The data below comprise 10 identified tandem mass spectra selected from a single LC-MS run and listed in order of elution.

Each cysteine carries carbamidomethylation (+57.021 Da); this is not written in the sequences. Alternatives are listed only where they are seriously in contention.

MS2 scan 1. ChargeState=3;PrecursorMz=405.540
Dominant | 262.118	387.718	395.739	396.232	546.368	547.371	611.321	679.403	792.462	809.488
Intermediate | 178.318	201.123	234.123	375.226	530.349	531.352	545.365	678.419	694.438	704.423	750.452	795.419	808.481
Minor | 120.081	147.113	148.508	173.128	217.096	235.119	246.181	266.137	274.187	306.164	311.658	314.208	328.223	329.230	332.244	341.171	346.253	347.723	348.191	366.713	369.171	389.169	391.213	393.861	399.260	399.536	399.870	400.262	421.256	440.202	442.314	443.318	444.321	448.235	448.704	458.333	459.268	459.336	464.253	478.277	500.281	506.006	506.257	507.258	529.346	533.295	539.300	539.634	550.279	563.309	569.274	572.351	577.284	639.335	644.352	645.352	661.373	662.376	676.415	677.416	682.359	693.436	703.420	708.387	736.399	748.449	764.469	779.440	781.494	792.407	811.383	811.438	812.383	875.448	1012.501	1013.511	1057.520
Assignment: WHALNDGFVR - strong
Theoretical neutral mass: 1213.5992 Da
Peak identities: 274.187 y2, 421.256 y3, 478.277 y4, 577.284 z5, 875.448 z8, 1012.501 z9, 311.658 b5^2, 369.171 b6^2, 341.171 c2, 639.335 c5, 811.383 c7, 1057.520 c9, 506.257 y9-NH3^2, 1013.511 z9+H, 389.169 b7-NH3^2, 399.536 precursor-H2O^3, 120.081 F immonium, 399.870 precursor-H2O^3 isotope, 812.383 c7 isotope

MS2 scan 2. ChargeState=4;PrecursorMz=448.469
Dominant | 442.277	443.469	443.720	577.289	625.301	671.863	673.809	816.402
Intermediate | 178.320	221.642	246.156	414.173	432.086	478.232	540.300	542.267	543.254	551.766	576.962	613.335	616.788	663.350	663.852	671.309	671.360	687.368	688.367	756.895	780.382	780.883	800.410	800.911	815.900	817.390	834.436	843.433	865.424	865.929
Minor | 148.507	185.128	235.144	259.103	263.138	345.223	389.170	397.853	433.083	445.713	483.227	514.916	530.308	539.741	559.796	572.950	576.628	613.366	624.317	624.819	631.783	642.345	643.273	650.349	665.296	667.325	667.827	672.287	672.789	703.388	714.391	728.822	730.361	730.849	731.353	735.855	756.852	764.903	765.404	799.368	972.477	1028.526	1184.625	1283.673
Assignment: YVHLSPEELM(ox)THYR - strong
Theoretical neutral mass: 1789.8458 Da
Peak identities: 483.227 y7^2, 397.853 y9^3, 539.741 z8^2, 631.783 z10^2, 756.852 z12^2, 263.138 b2, 478.232 b8^2, 530.308 c4, 714.391 c6, 843.433 c7, 972.477 c8, 667.325 c11^2, 735.855 c12^2, 817.390 c13^2, 235.144 a2, 667.827 c11^2 isotope

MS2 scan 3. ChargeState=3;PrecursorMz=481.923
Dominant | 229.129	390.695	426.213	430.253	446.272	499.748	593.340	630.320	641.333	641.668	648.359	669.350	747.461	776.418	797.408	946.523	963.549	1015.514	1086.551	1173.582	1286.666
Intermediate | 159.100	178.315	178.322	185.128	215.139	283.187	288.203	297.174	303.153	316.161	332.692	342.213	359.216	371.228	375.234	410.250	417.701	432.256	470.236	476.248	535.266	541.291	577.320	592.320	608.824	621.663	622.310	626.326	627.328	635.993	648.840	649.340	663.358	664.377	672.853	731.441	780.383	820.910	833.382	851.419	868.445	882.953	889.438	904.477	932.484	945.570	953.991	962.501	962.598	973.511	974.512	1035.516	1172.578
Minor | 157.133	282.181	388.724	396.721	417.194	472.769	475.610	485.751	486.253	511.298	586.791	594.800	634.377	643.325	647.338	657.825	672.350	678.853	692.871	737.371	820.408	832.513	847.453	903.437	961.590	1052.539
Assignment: ALAHMQQAFASLR - very strong
Theoretical neutral mass: 1442.7453 Da
Peak identities: 288.203 y2, 375.234 y3, 446.272 y4, 593.340 y5, 297.174 y5^2, 664.377 y6, 332.692 y6^2, 396.721 y7^2, 594.800 y10^2, 630.320 y11^2, 159.100 z1, 359.216 z3, 430.253 z4, 577.320 z5, 648.359 z6, 776.418 z7, 904.477 z8, 1035.516 z9, 1172.578 z10, 586.791 z10^2, 622.310 z11^2, 678.853 z12^2, 185.128 b2, 780.383 b7, 390.695 b7^2, 851.419 b8, 426.213 b8^2, 499.748 b9^2, 535.266 b10^2, 410.250 c4, 541.291 c5, 669.350 c6, 797.408 c7, 868.445 c8, 1015.514 c9, 1086.551 c10, 1173.582 c11, 1286.666 c12, 417.701 b8-NH3^2, 157.133 a2, 476.248 precursor-NH3^3

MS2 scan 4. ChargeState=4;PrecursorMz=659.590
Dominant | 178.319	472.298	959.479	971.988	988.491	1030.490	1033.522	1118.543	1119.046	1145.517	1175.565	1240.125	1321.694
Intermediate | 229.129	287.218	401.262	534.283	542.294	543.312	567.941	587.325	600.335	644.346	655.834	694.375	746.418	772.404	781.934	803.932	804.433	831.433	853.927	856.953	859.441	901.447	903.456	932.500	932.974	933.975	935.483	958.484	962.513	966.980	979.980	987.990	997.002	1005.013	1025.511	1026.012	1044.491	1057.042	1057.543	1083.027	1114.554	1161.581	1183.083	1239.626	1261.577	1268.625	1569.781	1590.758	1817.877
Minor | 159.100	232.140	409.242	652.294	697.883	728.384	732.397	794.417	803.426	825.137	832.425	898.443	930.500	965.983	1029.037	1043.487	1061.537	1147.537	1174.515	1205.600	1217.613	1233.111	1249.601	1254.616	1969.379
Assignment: RINADGQEEDIPLTHVHLGDHLR - very strong
Theoretical neutral mass: 2634.3263 Da
Peak identities: 542.294 y9^2, 697.883 y12^2, 1005.013 y17^2, 1033.522 y18^2, 1240.125 y22^2, 159.100 z1, 409.242 z3, 694.375 z6, 831.433 z7, 930.500 z8, 534.283 z9^2, 746.418 z13^2, 803.932 z14^2, 932.974 z16^2, 997.002 z17^2, 1025.511 z18^2, 1083.027 z19^2, 1118.543 z20^2, 1175.565 z21^2, 287.218 c2, 401.262 c3, 472.298 c4, 587.325 c5, 644.346 c6, 772.404 c7, 901.447 c8, 1030.490 c9, 1145.517 c10, 1569.781 c14, 853.927 c15^2, 903.456 c16^2, 971.988 c17^2, 1057.042 c19^2, 1114.554 c20^2, 1183.083 c21^2, 1239.626 c22^2, 803.426 y14-NH3^2, 804.433 z14^2 isotope, 1026.012 z18^2 isotope, 1057.543 c19^2 isotope, 1119.046 z20^2 isotope

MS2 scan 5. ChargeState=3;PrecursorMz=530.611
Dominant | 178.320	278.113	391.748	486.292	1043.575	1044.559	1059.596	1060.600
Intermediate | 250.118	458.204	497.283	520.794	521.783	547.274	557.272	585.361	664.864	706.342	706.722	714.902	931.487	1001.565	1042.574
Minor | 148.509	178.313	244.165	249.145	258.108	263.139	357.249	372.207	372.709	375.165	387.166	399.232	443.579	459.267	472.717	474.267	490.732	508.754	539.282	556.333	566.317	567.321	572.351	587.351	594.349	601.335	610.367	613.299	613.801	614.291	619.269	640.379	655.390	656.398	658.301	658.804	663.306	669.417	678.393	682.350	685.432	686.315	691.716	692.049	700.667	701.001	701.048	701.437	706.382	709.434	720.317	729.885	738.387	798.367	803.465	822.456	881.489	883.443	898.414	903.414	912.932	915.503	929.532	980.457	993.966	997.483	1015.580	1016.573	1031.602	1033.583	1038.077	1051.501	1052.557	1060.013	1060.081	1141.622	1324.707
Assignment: YSATVETEVIPQPR - strong
Theoretical neutral mass: 1588.8097 Da
Peak identities: 497.283 y4, 249.145 y4^2, 610.367 y5, 709.434 y6, 594.349 z5, 822.456 z7, 1052.557 z9, 980.457 b9, 539.282 c5, 898.414 c8, 997.483 c9, 1324.707 z12+H
Probable second peptide in the scan: NYPILGNIR, charge 2, m/z 530.30; its peaks: 278.113 b2, 375.165 b3, 459.267 y4, 572.351 y5, 601.335 b5, 685.432 y6

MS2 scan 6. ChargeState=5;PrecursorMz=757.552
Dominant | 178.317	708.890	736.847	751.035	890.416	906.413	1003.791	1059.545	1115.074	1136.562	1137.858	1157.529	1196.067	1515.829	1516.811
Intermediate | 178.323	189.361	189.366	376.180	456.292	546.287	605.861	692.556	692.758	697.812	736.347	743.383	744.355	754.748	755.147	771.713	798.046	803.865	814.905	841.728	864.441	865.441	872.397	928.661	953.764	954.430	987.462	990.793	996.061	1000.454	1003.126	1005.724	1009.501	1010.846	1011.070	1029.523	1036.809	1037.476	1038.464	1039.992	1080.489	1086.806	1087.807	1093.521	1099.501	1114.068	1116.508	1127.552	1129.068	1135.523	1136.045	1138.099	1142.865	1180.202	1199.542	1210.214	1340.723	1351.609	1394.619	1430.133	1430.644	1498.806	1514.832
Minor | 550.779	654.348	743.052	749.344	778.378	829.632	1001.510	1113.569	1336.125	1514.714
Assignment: TAGELGMTNSHFMNPTGLPNPEHYSSAHDM(ox)AILAR - strong
Theoretical neutral mass: 3782.7239 Da
Peak identities: 550.779 y10^2, 744.355 y13^2, 736.347 z13^2, 906.413 z16^2, 1039.992 z19^2, 1196.067 z22^2, 890.416 z24^3, 1003.126 z27^3, 1036.809 z28^3, 1080.489 z29^3, 1180.202 b33^3, 376.180 c4, 546.287 c6, 778.378 c8, 1116.508 c11, 1394.619 c13, 697.812 c13^2, 987.462 c19^2, 1157.529 c22^2, 1430.133 c27^2, 953.764 c27^3, 1086.806 c30^3, 954.430 y17-NH3^2, 736.847 z13^2 isotope, 1430.644 c27^2 isotope

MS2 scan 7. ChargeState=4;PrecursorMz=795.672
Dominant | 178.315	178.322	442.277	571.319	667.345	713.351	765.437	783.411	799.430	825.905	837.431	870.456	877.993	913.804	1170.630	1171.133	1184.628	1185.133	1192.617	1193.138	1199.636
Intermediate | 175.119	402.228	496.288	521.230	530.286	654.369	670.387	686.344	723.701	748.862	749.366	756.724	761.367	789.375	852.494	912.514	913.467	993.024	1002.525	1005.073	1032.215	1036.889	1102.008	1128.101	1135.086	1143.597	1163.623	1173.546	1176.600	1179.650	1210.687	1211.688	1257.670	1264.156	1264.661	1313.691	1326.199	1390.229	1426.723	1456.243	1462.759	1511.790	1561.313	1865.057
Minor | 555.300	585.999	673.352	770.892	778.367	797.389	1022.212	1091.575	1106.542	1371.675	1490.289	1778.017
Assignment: RPVQHEYVDMVAPQPPPVQVIEVEPAVR - strong
Theoretical neutral mass: 3178.6597 Da
Peak identities: 175.119 y1, 442.277 y4, 571.319 y5, 670.387 y6, 799.430 y7, 912.514 y8, 765.437 y14^2, 877.993 y16^2, 555.300 z5, 654.369 z6, 783.411 z7, 713.351 b12^2, 825.905 b14^2, 723.701 b19^3, 756.724 b20^3, 837.431 b22^3, 870.456 b23^3, 913.467 b24^3, 1002.525 b27^3, 1371.675 c11, 686.344 c11^2, 1199.636 c21^2, 1264.156 c22^2, 1313.691 c23^2, 1511.790 c27^2, 1106.542 b9-H2O, 913.804 b24^3 isotope, 1264.661 c22^2 isotope

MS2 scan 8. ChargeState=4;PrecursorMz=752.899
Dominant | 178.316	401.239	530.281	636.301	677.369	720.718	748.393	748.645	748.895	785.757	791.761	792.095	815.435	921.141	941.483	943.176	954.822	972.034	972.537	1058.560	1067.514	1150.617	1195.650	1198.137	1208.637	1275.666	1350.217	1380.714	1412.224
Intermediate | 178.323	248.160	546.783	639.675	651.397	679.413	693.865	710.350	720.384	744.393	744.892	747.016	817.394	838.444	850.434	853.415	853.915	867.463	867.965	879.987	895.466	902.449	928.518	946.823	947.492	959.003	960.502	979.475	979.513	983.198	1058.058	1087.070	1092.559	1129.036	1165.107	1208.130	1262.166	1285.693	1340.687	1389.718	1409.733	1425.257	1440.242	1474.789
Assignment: GLFPYDKGDGSIIKPQTVIETLCEVTK - very strong
Theoretical neutral mass: 3007.5576 Da
Peak identities: 248.160 y2, 636.301 y5, 850.434 y7, 979.475 y8, 1092.559 y9, 546.783 y9^2, 879.987 y15^2, 946.823 y25^3, 815.435 z14^2, 928.518 z16^2, 972.034 z17^2, 1058.058 z19^2, 1150.617 z21^2, 1208.130 z22^2, 941.483 z25^3, 530.281 b15^3, 959.003 b18^2, 639.675 b18^3, 677.369 b19^3, 720.384 b20^3, 791.761 b22^3, 921.141 b25^3, 954.822 b26^3, 710.350 c6, 838.444 c7, 895.466 c8, 1067.514 c10, 1380.714 c13, 867.463 c16^2, 1195.650 c22^2, 1275.666 c23^2, 1389.718 c25^2, 1440.242 c26^2, 960.502 c26^3, 748.393 precursor-H2O^4, 748.645 precursor-NH3^4, 720.718 b20^3 isotope, 748.895 precursor-NH3^4 isotope, 792.095 b22^3 isotope, 867.965 c16^2 isotope, 972.537 z17^2 isotope, 1058.560 z19^2 isotope, 1208.637 z22^2 isotope

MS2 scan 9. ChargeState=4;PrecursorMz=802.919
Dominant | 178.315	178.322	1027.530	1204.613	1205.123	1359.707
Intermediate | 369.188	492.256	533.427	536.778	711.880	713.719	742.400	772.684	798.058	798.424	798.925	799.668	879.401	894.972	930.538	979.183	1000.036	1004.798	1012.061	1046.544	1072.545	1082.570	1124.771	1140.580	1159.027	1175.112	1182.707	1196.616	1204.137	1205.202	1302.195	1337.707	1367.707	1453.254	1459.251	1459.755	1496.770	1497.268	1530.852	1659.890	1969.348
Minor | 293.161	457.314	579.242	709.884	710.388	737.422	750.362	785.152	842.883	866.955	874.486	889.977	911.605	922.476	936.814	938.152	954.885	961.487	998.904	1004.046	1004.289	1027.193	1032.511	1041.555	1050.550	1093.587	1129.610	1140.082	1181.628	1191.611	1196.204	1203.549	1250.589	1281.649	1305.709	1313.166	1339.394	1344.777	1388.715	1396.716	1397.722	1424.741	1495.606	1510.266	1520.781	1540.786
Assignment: FQAAGDFAQAYVIAHEIGHHVQTLLGISSK - strong
Theoretical neutral mass: 3207.6465 Da
Peak identities: 1367.707 y25^2, 930.538 z9, 737.422 z14^2, 1012.061 z19^2, 1093.587 z20^2, 1302.195 z24^2, 1459.251 z28^2, 1359.707 b25^2, 293.161 c2, 492.256 c5, 1140.580 c21^2, 1204.613 c22^2, 1396.716 c26^2, 1453.254 c27^2, 1496.770 c28^2, 1027.193 c29^3, 798.424 precursor-H2O^4, 1205.123 c22^2 isotope, 1459.755 z28^2 isotope, 1497.268 c28^2 isotope

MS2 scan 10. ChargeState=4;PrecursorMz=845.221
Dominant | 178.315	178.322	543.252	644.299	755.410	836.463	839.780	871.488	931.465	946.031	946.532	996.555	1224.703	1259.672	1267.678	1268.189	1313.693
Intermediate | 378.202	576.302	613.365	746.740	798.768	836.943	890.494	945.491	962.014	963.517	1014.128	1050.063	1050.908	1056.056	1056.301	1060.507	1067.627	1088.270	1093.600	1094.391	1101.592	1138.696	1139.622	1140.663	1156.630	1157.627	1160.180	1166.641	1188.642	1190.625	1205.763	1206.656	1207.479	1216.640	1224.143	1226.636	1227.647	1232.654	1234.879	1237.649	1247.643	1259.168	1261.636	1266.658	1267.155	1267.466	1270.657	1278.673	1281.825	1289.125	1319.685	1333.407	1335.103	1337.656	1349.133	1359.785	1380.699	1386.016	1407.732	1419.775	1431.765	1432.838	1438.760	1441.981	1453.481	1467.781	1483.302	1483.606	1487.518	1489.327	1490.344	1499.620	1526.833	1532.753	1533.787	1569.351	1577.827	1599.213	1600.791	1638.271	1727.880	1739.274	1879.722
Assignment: VNNGEMLGVEDVKEILAVTLLGVIPESQAVLK - strong
Theoretical neutral mass: 3376.8527 Da
Peak identities: 871.488 y8, 1140.663 y11, 1432.838 y27^2, 1093.600 y31^3, 1067.627 z10, 1160.180 z22^2, 1224.703 z23^2, 1489.327 z28^2, 1088.270 z31^3, 931.465 c9, 1060.507 c10, 1156.630 c22^2, 1483.302 c28^2, 1188.642 b23-H2O^2

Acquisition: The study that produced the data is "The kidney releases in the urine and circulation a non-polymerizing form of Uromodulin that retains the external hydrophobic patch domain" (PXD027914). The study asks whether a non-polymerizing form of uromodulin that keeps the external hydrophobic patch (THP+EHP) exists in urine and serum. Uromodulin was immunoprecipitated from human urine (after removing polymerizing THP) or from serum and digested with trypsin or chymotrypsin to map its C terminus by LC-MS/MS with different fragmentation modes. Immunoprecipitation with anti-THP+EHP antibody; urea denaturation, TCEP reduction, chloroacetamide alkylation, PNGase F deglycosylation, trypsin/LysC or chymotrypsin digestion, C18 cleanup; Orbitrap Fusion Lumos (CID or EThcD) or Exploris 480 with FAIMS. Experimental condition: organism: Homo sapiens; method: Orbitrap Fusion Lumos, trypsin digest, EThcD. Protease used: trypsin. Ion dissociation was performed by EThcD.